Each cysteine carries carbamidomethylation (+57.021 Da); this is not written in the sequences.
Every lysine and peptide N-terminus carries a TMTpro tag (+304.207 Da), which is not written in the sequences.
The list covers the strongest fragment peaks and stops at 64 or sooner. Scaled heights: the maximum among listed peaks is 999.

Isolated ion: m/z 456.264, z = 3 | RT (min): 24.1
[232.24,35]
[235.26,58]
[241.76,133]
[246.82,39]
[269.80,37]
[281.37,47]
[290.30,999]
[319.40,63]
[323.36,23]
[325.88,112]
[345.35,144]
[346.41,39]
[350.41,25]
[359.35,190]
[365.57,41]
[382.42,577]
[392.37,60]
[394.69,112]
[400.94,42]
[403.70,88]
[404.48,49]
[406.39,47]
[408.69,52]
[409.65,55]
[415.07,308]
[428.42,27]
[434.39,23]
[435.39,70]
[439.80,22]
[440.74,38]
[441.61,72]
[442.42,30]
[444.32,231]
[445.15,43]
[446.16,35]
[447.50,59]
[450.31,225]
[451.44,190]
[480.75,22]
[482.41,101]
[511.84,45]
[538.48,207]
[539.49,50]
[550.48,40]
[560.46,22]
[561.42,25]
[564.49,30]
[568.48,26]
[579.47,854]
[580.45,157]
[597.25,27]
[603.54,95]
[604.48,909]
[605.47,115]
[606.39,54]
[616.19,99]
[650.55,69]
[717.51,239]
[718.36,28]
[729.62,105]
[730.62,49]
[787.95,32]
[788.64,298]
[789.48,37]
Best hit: SPDLAPHLGR
Posterior probability: 99%
Mods: only the fixed ones
Molecular formula: C54[13C]7H100N16[15N]2O17
Theoretical neutral mass: 1365.7689 Da
Bonds covered: 7 of 9
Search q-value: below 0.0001
Species: Homo sapiens
Measured neutral mass: 1365.770 Da
Assigned peaks: y5^2 at 290.30 | b3 at 604.48 | y5 at 579.47 | y7^2 at 382.42 | b5 at 788.64 | b4 at 717.51 | b4^2 at 359.35 | y5 isotope at 580.45 | y3 at 345.35 | y4^2 at 241.76 | b3 isotope at 605.47 | b5^2 at 394.69 | y6^2 at 325.88 | y4 at 482.41 | y6 at 650.55 | b1 at 392.37 | b5 isotope at 789.48 | y2 at 232.24 | b4 isotope at 718.36 | b8^2 at 568.48

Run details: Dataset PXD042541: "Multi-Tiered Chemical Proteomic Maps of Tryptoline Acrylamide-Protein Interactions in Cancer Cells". organism=Homo sapiens. Sample details: strain: Ramos; material: cells. Proteolysis: trypsin. The data were collected using CID fragmentation. Fragment masses are of low resolution, good to about 0.5 m/z.